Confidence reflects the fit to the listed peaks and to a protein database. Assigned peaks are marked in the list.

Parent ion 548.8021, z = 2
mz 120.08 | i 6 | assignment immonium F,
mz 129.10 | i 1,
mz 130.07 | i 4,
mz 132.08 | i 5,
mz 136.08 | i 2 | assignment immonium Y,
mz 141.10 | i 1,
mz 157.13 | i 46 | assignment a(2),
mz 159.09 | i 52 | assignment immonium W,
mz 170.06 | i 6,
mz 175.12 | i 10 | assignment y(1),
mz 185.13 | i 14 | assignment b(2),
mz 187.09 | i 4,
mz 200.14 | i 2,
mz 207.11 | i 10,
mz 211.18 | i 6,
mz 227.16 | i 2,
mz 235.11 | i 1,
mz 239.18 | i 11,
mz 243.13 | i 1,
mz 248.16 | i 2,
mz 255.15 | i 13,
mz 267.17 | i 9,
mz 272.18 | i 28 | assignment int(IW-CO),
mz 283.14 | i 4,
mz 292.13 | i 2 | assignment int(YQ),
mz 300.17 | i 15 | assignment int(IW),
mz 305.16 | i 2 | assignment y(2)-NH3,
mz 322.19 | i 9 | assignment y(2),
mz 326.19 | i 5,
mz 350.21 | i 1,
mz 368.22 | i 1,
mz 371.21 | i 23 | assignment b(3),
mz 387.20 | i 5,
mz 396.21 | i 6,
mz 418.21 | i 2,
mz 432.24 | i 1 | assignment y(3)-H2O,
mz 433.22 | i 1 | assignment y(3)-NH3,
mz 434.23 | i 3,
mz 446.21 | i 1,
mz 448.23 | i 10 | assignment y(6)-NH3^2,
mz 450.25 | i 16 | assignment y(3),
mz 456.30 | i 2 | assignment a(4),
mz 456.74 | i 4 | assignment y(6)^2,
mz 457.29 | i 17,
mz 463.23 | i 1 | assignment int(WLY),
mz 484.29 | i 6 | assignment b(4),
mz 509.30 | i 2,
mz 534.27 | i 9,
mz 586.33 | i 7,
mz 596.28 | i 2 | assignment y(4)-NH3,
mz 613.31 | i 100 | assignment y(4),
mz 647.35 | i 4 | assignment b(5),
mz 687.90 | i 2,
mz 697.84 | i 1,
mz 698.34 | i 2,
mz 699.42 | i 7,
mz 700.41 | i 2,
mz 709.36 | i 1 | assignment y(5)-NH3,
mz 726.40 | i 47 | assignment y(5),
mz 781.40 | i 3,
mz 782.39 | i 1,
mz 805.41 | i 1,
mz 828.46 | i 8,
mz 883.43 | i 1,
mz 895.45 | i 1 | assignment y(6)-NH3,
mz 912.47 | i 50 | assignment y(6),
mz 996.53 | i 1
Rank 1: AIWLYQFR (confident, 99%)
Formula: C55H77N13O11 | Mass error: +2.8 ppm | Explained intensity: 73% | Source protein: Ras-related protein Rab-39B (RAB39B, Q96DA2) | Position in protein: 3-10 | Organism: Homo sapiens | Precursor neutral mass: 1095.590 Da | Order not fixed by the main ion series: A1-I2

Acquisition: The sample comes from Homo sapiens. Peptide fragmentation: HCD.